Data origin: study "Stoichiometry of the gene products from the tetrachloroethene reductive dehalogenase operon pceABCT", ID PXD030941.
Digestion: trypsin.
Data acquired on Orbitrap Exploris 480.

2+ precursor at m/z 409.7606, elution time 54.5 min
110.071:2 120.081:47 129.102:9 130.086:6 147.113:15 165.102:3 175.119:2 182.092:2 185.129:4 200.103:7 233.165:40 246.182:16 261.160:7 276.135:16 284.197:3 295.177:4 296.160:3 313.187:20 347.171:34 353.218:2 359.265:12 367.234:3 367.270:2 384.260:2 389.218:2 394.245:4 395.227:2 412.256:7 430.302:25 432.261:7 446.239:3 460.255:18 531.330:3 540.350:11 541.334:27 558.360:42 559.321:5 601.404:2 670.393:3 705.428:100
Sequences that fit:
1. IFQALVK, probability 99%
Mods: none
Molecular formula: C40H67N9O9
Mass error: +0.6 ppm
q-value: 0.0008
Precursor neutral mass: 817.507 Da
Termini: one end was not made by the enzyme
Residues the ladder does not order: none
Peak assignments: 705.428 is y6; 120.081 is immonium F; 558.360 is y5; 233.165 is a2; 347.171 is internal FQA; 541.334 is y5-NH3; 430.302 is y4; 313.187 is internal QAL; 460.255 is b4; 246.182 is y2; 276.135 is internal FQ; 147.113 is y1; 359.265 is y3; 129.102 is y1-H2O; 200.103 is internal QA; 432.261 is a4; 412.256 is internal QALV; 261.160 is b2; 130.086 is y1-NH3; 185.129 is internal AL; 284.197 is internal ALV; 389.218 is b3; 353.218 is y6++